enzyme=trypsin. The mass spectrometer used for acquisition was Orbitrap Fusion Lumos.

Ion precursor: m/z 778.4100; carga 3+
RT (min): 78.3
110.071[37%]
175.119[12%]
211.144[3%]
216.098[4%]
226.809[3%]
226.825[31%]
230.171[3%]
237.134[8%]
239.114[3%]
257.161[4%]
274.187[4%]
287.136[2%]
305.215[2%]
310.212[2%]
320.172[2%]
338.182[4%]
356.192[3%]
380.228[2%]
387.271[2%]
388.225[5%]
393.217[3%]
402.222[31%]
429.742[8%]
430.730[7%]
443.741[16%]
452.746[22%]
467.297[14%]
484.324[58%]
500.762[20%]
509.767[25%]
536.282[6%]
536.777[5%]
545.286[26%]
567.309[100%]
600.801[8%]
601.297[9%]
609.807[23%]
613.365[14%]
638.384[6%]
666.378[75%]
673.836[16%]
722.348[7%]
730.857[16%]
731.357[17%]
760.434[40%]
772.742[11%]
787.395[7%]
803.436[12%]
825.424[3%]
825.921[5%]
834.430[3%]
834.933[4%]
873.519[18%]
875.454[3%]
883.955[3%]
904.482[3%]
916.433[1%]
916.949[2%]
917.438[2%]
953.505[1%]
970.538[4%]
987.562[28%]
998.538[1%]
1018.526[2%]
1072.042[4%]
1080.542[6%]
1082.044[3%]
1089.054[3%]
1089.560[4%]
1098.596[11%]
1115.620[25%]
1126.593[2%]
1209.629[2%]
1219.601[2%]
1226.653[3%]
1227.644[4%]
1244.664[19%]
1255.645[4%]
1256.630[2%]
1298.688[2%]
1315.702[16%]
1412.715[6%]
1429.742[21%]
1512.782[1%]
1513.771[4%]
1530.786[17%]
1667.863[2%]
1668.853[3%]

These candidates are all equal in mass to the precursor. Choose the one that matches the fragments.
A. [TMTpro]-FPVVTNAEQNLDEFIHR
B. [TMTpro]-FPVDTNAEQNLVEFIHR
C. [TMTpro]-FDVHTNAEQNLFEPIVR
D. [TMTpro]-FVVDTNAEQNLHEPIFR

C, which is [TMTpro]-FDVHTNAEQNLFEPIVR.

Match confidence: 0.99
What each peak is: 110.071: imm(H), 175.119: y1+, 211.144: internal-PI, 216.098: internal-TN, 237.134: internal-VH, 239.114: internal-HT, 257.161: y2-NH3+, 274.187: y2+, 287.136: internal-TNA, 305.215: intact tag, 310.212: internal-PIV, 320.172: internal-VHT-H2O, 338.182: internal-VHT, 356.192: internal-QNL, 387.271: y3+, 393.217: b4-H2O++, 402.222: b4++, 443.741: b5-H2O++, 452.746: b5++, 467.297: y4-NH3+, 484.324: y4+, 500.762: b6-H2O++, 509.767: b6++, 536.282: b7-H2O++, 536.777: b7-NH3++, 545.286: b7++, 567.309: b2+, 600.801: b8-H2O++, 601.297: b8-NH3++, 609.807: b8++, 613.365: y5+, 638.384: a3+, 666.378: b3+, 673.836: b9++, 722.348: b10-NH3++, 730.857: b10++, 731.357: b10++ isotope, 760.434: y6+, 772.742: precursor-NH3+++, 787.395: b11++, 803.436: b4+, 825.424: y14-H2O++, 825.921: y14-NH3++, 834.430: y14++, 834.933: y14++ isotope, 873.519: y7+, 875.454: y15-NH3++, 883.955: y15++, 904.482: b5+, 916.949: b13-NH3++, 970.538: y8-NH3+, 987.562: y8+, 1018.526: b6+, 1089.560: b7+, 1098.596: y9-NH3+, 1115.620: y9+, 1226.653: y10-H2O+, 1227.644: y10-NH3+, 1244.664: y10+, 1315.702: y11+, 1412.715: y12-NH3+, 1429.742: y12+, 1512.782: y13-H2O+, 1513.771: y13-NH3+, 1530.786: y13+, 1667.863: y14+, 1668.853: y14+ isotope